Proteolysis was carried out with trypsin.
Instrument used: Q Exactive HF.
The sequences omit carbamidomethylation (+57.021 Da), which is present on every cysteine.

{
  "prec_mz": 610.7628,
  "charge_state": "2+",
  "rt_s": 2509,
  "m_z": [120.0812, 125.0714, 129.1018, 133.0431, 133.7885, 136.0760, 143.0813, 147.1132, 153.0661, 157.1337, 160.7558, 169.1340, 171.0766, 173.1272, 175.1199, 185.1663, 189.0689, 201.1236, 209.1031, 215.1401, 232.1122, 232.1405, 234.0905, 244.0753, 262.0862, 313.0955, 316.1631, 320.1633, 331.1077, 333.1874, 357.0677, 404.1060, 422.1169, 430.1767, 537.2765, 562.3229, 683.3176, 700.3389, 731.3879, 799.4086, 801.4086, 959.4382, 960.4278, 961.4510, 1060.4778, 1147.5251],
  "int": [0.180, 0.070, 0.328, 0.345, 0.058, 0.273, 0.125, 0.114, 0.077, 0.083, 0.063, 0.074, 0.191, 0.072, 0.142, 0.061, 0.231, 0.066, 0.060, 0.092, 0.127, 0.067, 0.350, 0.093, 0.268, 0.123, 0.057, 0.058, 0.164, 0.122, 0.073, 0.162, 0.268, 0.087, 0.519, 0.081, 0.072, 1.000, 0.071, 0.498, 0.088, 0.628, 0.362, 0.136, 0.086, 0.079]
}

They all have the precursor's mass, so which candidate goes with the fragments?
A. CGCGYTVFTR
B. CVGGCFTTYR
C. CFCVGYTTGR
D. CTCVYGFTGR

D

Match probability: 99%
What each peak is: 175.1199 y1, 232.1405 y2, 333.1874 y3, 537.2765 y5, 700.3389 y6, 799.4086 y7, 959.4382 y8, 1060.4778 y9, 262.0862 b2, 422.1169 b3, 316.1631 y3-NH3, 683.3176 y6-NH3, 244.0753 b2-H2O, 404.1060 b3-H2O, 133.0431 a1, 234.0905 a2, 120.0812 imm. F, 136.0760 imm. Y